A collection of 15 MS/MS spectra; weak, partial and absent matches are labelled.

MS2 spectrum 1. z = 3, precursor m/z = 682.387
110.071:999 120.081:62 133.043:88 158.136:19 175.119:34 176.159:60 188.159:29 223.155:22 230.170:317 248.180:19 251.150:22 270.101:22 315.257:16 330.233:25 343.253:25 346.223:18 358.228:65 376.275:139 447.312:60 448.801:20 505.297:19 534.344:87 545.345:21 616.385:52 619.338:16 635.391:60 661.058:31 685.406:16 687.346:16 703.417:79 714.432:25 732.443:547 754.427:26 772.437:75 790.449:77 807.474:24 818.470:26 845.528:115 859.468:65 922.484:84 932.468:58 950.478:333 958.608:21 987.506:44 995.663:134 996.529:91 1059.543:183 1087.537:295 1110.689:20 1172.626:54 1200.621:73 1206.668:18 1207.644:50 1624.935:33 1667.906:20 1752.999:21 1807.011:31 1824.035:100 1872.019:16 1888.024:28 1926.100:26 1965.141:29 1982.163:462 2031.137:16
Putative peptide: (tmt)-LTTASSC(cam)HLLPTSAK(tmt)
Match confidence: confident
Matched intensity: 69%; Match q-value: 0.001; Taxon: Nematostella vectensis; Order not fixed by the main ion series: none
Assigned peaks: 110.071 = imm. H, 133.043 = imm. C(cam), 223.155 = internal-HL-CO, 230.170 = cleaved tag, 251.150 = internal-HL, 315.257 = a1, 343.253 = b1, 376.275 = y1, 447.312 = y2, 534.344 = y3, 545.345 = b3, 616.385 = b4, 635.391 = y4, 685.406 = b5-H2O, 703.417 = b5, 714.432 = y5-H2O, 732.443 = y5, 772.437 = b6-H2O, 790.449 = b6, 845.528 = y6, 922.484 = a7, 932.468 = b7-H2O, 950.478 = b7, 958.608 = y7, 1059.543 = a8, 1087.537 = b8, 1172.626 = a9, 1200.621 = b9

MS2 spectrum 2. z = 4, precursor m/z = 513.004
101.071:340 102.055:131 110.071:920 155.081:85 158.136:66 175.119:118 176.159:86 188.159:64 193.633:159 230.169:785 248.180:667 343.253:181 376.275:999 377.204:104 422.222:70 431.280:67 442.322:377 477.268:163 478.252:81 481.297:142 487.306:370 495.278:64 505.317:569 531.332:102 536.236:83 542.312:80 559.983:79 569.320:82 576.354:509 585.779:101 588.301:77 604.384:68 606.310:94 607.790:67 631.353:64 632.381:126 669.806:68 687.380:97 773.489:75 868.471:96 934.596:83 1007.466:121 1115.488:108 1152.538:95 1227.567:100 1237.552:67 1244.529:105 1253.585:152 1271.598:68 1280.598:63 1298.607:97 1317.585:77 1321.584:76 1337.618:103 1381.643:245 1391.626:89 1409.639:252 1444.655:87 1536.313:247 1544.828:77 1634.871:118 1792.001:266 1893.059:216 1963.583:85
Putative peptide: (tmt)-M(ox)TQQTLEETQAEK(tmt) + a calcium ion in place of two protons (+37.947 Da) (site open)
Match confidence: fairly confident
Taxon: Nematostella vectensis
Assigned peaks: 101.071 = imm. Q, 102.055 = imm. E, 230.169 = cleaved tag, 376.275 = y1, 377.204 = b1, 478.252 = b2, 487.306 = y2-H2O, 505.317 = y2, 542.312 = b3-CH4SO, 576.354 = y3, 588.301 = b3-H2O, 606.310 = b3, 607.790 = y8++, 687.380 = y4-NH3, 1115.488 = b7, 1244.529 = b8, 1409.639 = b10-CH4SO

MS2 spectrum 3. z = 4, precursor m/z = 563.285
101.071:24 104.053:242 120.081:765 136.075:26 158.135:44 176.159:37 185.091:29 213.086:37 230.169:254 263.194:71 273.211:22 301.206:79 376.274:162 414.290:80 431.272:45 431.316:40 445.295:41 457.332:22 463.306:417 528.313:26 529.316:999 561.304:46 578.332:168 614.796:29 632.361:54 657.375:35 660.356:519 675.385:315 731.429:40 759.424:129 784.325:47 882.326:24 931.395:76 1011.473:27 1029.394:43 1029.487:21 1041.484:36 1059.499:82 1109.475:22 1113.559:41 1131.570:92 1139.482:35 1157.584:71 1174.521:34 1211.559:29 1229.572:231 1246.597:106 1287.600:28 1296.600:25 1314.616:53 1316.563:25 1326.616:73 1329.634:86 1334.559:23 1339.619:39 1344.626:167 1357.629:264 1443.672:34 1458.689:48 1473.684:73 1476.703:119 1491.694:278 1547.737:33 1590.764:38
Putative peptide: (tmt)-ALDMVFGIDQFAPDSK(tmt) with a calcium ion in place of two protons (+37.947 Da); the site is not settled
Match confidence: fairly confident
Taxon: Nematostella vectensis
Assigned peaks: 101.071 = imm. Q, 104.053 = imm. M, 120.081 = imm. F, 185.091 = internal-PD-CO, 213.086 = internal-PD, 230.169 = cleaved tag, 273.211 = a1, 301.206 = b1, 376.274 = y1, 414.290 = b2, 445.295 = y2-H2O, 463.306 = y2, 529.316 = b3, 561.304 = y3-NH3, 578.332 = y3, 632.361 = a4, 657.375 = y4-H2O, 660.356 = b4, 675.385 = y4, 731.429 = a5, 759.424 = b5, 1174.521 = y8, 1211.559 = b9-H2O, 1229.572 = b9, 1287.600 = y9, 1326.616 = y10-H2O, 1329.634 = a10, 1339.619 = b10-H2O, 1344.626 = y10, 1357.629 = b10, 1473.684 = y11-H2O, 1491.694 = y11, 1590.764 = y12

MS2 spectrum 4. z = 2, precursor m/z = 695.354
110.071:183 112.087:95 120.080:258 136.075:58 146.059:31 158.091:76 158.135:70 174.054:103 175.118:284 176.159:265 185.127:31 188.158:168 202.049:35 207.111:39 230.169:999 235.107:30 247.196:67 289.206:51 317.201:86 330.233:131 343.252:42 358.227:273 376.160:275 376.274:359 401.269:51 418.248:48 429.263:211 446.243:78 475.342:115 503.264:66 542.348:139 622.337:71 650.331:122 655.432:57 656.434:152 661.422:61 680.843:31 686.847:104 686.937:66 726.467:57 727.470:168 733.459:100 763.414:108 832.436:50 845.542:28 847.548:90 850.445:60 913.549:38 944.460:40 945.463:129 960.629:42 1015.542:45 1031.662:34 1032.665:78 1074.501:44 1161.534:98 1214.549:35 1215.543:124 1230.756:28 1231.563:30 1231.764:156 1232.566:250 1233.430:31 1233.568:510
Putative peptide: (tmt)-SEGFLSFW(diox)R
Match confidence: fairly confident
Matched intensity: 36%; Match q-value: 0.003; Taxon: Nematostella vectensis; Order not fixed by the main ion series: F7-W8
Assigned peaks: 112.087 = imm. R-NH3, 120.080 = imm. F, 158.091 = y1-NH3, 175.118 = y1, 230.169 = cleaved tag, 289.206 = a1, 317.201 = b1, 376.160 = y2-NH3, 418.248 = a2, 446.243 = b2, 503.264 = b3, 622.337 = a4, 650.331 = b4, 763.414 = b5, 832.436 = b6-H2O, 850.445 = b6, 944.460 = y7

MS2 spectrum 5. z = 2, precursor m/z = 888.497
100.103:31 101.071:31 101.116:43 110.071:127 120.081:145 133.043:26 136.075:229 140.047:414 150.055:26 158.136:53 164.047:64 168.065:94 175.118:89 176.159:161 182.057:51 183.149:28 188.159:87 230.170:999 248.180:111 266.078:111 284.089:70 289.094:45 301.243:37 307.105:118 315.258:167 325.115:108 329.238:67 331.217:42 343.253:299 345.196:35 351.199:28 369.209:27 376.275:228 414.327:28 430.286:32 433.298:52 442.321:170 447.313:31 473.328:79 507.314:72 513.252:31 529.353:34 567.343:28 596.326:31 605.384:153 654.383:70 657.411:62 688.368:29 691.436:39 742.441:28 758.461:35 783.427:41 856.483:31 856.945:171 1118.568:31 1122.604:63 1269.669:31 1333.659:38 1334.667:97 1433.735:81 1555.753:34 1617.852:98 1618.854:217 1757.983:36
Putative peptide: (tmt)-IVSQTSFEFMK(tmt) picked at isotope +1
Match confidence: confident
Matched intensity: 41%; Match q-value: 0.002; Order not fixed by the main ion series: S6-F7
Assigned peaks: 101.071 = imm. Q, 120.081 = imm. F, 230.170 = cleaved tag, 315.258 = a1, 343.253 = b1, 376.275 = y1, 414.327 = a2, 442.321 = b2, 507.314 = y2, 529.353 = b3, 654.383 = y3, 657.411 = b4, 758.461 = b5, 783.427 = y4, 1118.568 = y7, 1333.659 = y9, 1334.667 = y9 isotope

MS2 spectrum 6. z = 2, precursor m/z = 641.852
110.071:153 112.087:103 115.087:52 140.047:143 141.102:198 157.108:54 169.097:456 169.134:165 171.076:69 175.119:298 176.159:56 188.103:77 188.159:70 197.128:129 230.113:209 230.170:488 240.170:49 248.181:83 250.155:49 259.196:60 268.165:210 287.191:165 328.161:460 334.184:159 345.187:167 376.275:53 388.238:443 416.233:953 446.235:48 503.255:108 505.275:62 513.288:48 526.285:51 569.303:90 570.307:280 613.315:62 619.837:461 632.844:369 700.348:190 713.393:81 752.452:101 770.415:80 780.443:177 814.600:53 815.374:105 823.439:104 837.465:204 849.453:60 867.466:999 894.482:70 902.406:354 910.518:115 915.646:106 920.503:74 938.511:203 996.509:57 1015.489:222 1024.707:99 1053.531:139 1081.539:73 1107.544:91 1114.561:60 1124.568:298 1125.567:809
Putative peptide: (tmt)-GEPGPLGTP(ox)GR
Match confidence: leaning
Assigned peaks: 112.087 = imm. R-NH3, 157.108 = y1-H2O, 171.076 = internal-P(ox)G, 175.119 = y1, 230.170 = cleaved tag, 259.196 = a1, 268.165 = internal-GPL, 287.191 = b1, 328.161 = y3-NH3, 345.187 = y3, 388.238 = a2, 416.233 = b2, 446.235 = y4, 503.255 = y5, 513.288 = b3, 570.307 = b4, 632.844 = precursor-H2O++, 713.393 = y7, 752.452 = a6, 770.415 = y8, 780.443 = b6, 837.465 = b7, 849.453 = y9-H2O, 867.466 = y9, 910.518 = a8, 920.503 = b8-H2O, 938.511 = b8, 996.509 = y10

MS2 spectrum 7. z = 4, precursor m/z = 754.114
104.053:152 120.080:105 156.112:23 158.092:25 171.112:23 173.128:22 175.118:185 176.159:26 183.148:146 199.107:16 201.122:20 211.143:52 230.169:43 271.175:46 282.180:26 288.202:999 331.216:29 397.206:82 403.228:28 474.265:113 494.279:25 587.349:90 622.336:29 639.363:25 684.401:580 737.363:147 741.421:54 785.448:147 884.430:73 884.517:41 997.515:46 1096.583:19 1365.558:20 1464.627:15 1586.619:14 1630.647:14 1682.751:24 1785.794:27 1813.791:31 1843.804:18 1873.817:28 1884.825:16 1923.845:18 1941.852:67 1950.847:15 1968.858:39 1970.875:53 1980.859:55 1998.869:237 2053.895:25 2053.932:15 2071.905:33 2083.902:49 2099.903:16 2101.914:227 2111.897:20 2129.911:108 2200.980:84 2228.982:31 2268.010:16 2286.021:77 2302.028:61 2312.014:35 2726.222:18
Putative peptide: no confident match

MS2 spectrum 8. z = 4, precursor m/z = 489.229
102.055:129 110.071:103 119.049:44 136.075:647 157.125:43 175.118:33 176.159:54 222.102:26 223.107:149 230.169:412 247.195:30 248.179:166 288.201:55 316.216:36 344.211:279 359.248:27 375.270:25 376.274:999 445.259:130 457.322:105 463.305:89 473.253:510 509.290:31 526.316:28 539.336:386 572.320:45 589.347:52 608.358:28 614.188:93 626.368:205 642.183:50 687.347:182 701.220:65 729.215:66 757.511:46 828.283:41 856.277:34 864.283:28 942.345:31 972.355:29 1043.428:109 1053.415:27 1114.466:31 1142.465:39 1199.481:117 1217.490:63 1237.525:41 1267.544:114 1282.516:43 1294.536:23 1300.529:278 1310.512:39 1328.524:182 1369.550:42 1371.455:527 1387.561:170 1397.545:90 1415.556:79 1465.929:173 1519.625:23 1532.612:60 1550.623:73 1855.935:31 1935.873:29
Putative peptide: unassigned

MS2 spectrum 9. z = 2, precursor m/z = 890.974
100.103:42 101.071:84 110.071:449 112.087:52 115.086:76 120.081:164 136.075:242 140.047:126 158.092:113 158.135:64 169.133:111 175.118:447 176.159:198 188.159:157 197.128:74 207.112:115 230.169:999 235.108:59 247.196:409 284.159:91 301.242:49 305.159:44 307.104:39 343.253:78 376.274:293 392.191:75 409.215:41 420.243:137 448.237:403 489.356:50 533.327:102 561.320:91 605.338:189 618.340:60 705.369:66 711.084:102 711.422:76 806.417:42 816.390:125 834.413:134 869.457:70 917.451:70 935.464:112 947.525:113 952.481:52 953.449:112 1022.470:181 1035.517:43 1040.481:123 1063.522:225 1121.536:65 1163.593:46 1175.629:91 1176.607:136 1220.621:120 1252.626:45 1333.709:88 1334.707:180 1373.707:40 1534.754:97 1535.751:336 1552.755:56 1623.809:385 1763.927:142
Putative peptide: (tmt)-W(diox)LGSETQLPVSFR
Match confidence: fairly confident
Matched intensity: 46%; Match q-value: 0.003; Taxon: Nematostella vectensis; Order not fixed by the main ion series: P9-V10, S11-F12
Assigned peaks: 101.071 = imm. Q, 112.087 = imm. R-NH3, 120.081 = imm. F, 158.092 = y1-NH3, 175.118 = y1, 230.169 = cleaved tag, 284.159 = internal-PVS, 305.159 = y2-NH3, 392.191 = y3-NH3, 409.215 = y3, 420.243 = a1, 448.237 = b1, 533.327 = a2, 561.320 = b2, 605.338 = y5, 618.340 = b3, 705.369 = b4, 806.417 = a5, 834.413 = b5, 917.451 = b6-H2O, 935.464 = b6, 947.525 = y8, 1063.522 = b7, 1163.593 = y10, 1176.607 = b8, 1220.621 = y11, 1333.709 = y12

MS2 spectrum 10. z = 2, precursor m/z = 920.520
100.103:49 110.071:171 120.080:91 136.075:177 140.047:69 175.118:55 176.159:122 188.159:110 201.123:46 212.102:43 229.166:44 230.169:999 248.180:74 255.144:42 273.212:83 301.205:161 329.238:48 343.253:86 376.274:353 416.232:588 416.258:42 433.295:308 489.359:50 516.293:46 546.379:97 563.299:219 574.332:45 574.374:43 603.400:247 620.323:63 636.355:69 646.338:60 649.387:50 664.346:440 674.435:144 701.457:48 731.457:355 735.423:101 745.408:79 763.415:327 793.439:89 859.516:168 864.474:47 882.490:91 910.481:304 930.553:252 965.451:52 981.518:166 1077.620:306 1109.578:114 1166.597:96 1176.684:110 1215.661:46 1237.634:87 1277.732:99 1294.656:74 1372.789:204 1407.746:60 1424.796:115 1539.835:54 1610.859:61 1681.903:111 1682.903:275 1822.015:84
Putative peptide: (tmt)-ADFTVFAQGAGLGK(tmt)
Match confidence: confident
Matched intensity: 74%; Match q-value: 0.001; Taxon: Nematostella vectensis; Peptide ends: one end was not made by the enzyme; Order not fixed by the main ion series: none
Assigned peaks: 120.080 = imm. F, 201.123 = internal-TV, 230.169 = cleaved tag, 273.212 = a1, 301.205 = b1, 376.274 = y1, 416.232 = b2, 433.295 = y2, 546.379 = y3, 563.299 = b3, 603.400 = y4, 636.355 = a4, 646.338 = b4-H2O, 664.346 = b4, 674.435 = y5, 731.457 = y6, 735.423 = a5, 745.408 = b5-H2O, 763.415 = b5, 859.516 = y7, 882.490 = a6, 910.481 = b6, 930.553 = y8, 981.518 = b7, 1077.620 = y9, 1109.578 = b8, 1166.597 = b9, 1176.684 = y10, 1237.634 = b10, 1277.732 = y11, 1294.656 = b11, 1407.746 = b12, 1424.796 = y12, 1539.835 = y13

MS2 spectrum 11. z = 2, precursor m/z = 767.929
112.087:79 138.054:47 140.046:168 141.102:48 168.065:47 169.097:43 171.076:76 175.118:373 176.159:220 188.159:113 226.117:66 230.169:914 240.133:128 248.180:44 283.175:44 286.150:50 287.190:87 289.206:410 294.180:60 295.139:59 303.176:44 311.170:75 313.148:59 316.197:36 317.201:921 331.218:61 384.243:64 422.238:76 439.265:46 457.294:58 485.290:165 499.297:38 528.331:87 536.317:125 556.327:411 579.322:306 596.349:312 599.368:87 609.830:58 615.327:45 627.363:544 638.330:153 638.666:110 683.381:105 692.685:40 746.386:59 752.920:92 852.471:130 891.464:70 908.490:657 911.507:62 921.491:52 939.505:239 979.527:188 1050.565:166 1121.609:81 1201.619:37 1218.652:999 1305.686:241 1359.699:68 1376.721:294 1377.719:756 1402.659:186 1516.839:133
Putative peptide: (tmt)-SPAAAPQSPPVQR
Match confidence: confident
Matched intensity: 71%; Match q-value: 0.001; Taxon: Nematostella vectensis; Peptide ends: one end was not made by the enzyme; Order not fixed by the main ion series: P6-Q7, P10-V11
Assigned peaks: 112.087 = imm. R-NH3, 141.102 = internal-PA-CO, 169.097 = internal-PA, 175.118 = y1, 226.117 = internal-PQ, 230.169 = cleaved tag, 240.133 = internal-PAA, 286.150 = y2-NH3, 289.206 = a1, 294.180 = internal-PPV, 295.139 = internal-PQS-H2O, 303.176 = y2, 311.170 = internal-PAAA, 313.148 = internal-PQS, 317.201 = b1, 422.238 = internal-PPVQ, 457.294 = a3, 485.290 = b3, 499.297 = y4, 528.331 = a4, 556.327 = b4, 579.322 = y5-NH3, 596.349 = y5, 599.368 = a5, 609.830 = y12++, 627.363 = b5, 683.381 = y6, 852.471 = b7, 891.464 = y8-NH3, 908.490 = y8, 911.507 = a8, 921.491 = b8-H2O, 939.505 = b8, 979.527 = y9, 1050.565 = y10, 1121.609 = y11, 1201.619 = y12-NH3, 1218.652 = y12

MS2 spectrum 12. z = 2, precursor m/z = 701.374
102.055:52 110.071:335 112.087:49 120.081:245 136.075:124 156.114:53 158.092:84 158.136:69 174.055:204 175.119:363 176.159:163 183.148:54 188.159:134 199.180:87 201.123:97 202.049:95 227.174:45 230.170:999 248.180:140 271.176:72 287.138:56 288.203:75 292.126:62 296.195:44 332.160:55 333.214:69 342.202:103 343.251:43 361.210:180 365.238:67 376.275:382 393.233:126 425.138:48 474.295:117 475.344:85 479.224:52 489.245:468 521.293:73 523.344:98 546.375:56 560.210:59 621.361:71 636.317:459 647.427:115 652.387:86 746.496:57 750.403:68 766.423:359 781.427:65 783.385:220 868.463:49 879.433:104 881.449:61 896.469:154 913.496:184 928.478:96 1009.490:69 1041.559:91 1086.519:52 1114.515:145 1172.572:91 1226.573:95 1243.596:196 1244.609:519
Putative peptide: (tmt)-YQDFLW(diox)LR
Match confidence: fairly confident
Matched intensity: 44%; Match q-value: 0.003; Taxon: Nematostella vectensis; Order not fixed by the main ion series: none
Assigned peaks: 112.087 = imm. R-NH3, 120.081 = imm. F, 136.075 = imm. Y, 158.092 = y1-NH3, 175.119 = y1, 230.170 = cleaved tag, 271.176 = y2-NH3, 288.203 = y2, 365.238 = a1, 393.233 = b1, 479.224 = internal-FLW(diox), 489.245 = y3-NH3, 521.293 = b2, 636.317 = b3, 766.423 = y5, 783.385 = b4, 881.449 = y6, 896.469 = b5

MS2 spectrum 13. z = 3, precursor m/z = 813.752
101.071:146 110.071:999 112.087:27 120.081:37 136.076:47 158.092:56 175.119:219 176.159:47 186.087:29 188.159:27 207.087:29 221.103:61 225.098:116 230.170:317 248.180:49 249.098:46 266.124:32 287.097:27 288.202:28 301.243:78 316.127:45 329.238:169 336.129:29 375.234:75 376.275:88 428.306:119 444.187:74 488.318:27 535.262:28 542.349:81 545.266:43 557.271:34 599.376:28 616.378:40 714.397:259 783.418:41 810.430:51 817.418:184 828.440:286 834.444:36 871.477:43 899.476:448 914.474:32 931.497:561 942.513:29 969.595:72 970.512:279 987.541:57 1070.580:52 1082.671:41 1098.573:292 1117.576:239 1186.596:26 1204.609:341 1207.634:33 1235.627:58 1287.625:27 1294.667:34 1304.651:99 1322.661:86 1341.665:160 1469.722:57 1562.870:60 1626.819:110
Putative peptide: (tmt)-VVNGDNAAQHSWPW(diox)QISLR
Match confidence: fairly confident
Matched intensity: 88%; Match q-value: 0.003; Taxon: Nematostella vectensis; Order not fixed by the main ion series: none
Assigned peaks: 101.071 = imm. Q, 110.071 = imm. H, 112.087 = imm. R-NH3, 158.092 = y1-NH3, 175.119 = y1, 186.087 = internal-NA, 207.087 = internal-HS-H2O, 225.098 = internal-HS, 230.170 = cleaved tag, 266.124 = internal-QH, 287.097 = internal-NGD, 288.202 = y2, 301.243 = a1, 316.127 = internal-PW(diox), 329.238 = b1, 375.234 = y3, 428.306 = b2, 444.187 = internal-PW(diox)Q, 488.318 = y4, 542.349 = b3, 557.271 = internal-PW(diox)QI, 599.376 = b4, 616.378 = y5, 714.397 = b5, 810.430 = b6-H2O, 817.418 = y6-NH3, 828.440 = b6, 834.444 = y6, 871.477 = a7, 899.476 = b7, 914.474 = y7-NH3, 931.497 = y7, 942.513 = a8, 970.512 = b8, 1070.580 = a9, 1098.573 = b9, 1117.576 = y8, 1186.596 = y9-H2O, 1204.609 = y9, 1207.634 = a10, 1235.627 = b10, 1294.667 = a11, 1304.651 = b11-H2O, 1322.661 = b11, 1341.665 = y10, 1469.722 = y11

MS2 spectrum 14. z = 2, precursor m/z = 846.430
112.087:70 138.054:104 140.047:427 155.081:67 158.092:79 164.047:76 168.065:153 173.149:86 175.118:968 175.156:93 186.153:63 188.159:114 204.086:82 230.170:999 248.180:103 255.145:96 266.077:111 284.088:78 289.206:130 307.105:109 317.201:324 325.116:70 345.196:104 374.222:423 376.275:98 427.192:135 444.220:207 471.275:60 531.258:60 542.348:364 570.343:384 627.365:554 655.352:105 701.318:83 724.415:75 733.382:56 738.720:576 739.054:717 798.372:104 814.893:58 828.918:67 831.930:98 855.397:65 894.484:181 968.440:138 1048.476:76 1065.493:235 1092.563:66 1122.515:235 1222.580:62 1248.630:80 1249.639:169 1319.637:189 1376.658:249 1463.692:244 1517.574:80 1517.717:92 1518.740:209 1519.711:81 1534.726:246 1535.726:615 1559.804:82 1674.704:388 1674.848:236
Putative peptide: (tmt)-SGPVGPP(ox)GPP(ox)GSPGDR
Match confidence: leaning
Assigned peaks: 112.087 = imm. R-NH3, 158.092 = y1-NH3, 175.118 = y1, 230.170 = cleaved tag, 289.206 = a1, 317.201 = b1, 374.222 = b2, 427.192 = y4-NH3, 444.220 = y4, 471.275 = b3, 542.348 = a4, 570.343 = b4, 627.365 = b5, 701.318 = y7, 724.415 = b6, 798.372 = y8, 855.397 = y9, 894.484 = b8, 968.440 = y10, 1065.493 = y11, 1122.515 = y12, 1248.630 = b12

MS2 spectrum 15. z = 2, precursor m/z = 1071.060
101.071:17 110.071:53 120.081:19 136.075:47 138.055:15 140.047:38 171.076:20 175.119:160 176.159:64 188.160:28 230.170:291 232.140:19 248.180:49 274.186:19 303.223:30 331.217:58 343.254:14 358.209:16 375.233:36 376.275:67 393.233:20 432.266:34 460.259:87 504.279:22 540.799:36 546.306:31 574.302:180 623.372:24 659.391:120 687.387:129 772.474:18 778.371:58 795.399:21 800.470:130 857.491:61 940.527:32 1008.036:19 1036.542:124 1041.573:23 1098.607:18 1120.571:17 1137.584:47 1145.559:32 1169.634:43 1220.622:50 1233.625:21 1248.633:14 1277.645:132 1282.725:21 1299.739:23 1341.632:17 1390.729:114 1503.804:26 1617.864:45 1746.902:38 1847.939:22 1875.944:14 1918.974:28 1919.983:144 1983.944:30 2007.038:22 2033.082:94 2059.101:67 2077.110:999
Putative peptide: (tmt)-TENILGM(ox)TGALW(kyn)TETVR
Match confidence: fairly confident
Matched intensity: 53%; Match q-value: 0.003; Taxon: Nematostella vectensis; Order not fixed by the main ion series: G9-A10, W12-T13
Assigned peaks: 175.119 = y1, 230.170 = cleaved tag, 274.186 = y2, 303.223 = a1, 331.217 = b1, 358.209 = y3-NH3, 375.233 = y3, 432.266 = a2, 460.259 = b2, 504.279 = y4, 546.306 = a3, 574.302 = b3, 659.391 = a4, 687.387 = b4, 772.474 = a5, 778.371 = y6-NH3, 795.399 = y6, 800.470 = b5, 857.491 = b6, 940.527 = b7-CH4SO, 1036.542 = y9, 1041.573 = b8-CH4SO, 1120.571 = y10-NH3, 1137.584 = y10, 1145.559 = b9-NH3, 1169.634 = b10-CH4SO, 1220.622 = y11-CH4SO, 1233.625 = b10, 1277.645 = y12-CH4SO, 1282.725 = b11-CH4SO, 1341.632 = y12, 1390.729 = y13-CH4SO, 1503.804 = y14-CH4SO, 1617.864 = y15-CH4SO, 1746.902 = y16-CH4SO

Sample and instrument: The sample originates from Nematostella vectensis. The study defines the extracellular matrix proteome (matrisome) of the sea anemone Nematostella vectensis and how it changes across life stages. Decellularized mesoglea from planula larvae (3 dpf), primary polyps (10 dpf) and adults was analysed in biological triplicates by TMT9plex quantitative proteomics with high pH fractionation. enzyme=trypsin. For these measurements the instrument was Q Exactive.